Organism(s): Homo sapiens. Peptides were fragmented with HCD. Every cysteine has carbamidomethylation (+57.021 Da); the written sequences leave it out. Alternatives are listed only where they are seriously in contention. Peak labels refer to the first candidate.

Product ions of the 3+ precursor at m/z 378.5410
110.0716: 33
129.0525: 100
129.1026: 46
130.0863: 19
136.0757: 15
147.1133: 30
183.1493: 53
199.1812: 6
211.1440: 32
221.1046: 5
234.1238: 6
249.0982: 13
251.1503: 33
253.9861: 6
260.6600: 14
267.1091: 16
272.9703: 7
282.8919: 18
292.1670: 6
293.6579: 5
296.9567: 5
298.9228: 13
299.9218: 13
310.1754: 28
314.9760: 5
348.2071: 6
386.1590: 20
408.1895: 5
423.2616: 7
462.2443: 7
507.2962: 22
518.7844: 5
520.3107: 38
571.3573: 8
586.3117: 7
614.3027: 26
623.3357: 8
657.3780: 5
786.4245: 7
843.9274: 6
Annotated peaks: 147.11 [y1 +K]; 310.18 [y2 +Y]; 423.26 [y3 +L]; 520.31 [y4 +P]; 260.66 [y4^2+]; 657.38 [y5 +H]; 786.42 [y6 +E]; 462.24 [y7^2+ +H]; 518.78 [y8^2+ +L]; 211.14 [b2 +PL]; 348.21 [b3 +H]; 614.30 [b5 +EH]; 129.10 [y1-H2O]; 130.09 [y1-NH3]; 292.17 [y2-H2O]; 183.15 [a2]; 586.31 [a5]; 249.10 [int HE-H2O]; 251.15 [int LH]; 267.11 [int HE]; 110.07 [immonium H]; 136.08 [immonium Y]
Leading candidate: PLHEHPLYK
Estimated confidence: high
Modified residues: none | Formula: C54H80N14O13 | Precursor error: -1.5 ppm | Bonds covered: 8 of 8 | Protein match: Large ribosomal subunit protein mL37 (MRPL37, Q9BZE1) | Protein's organism: Homo sapiens | Measured neutral mass: 1132.601 Da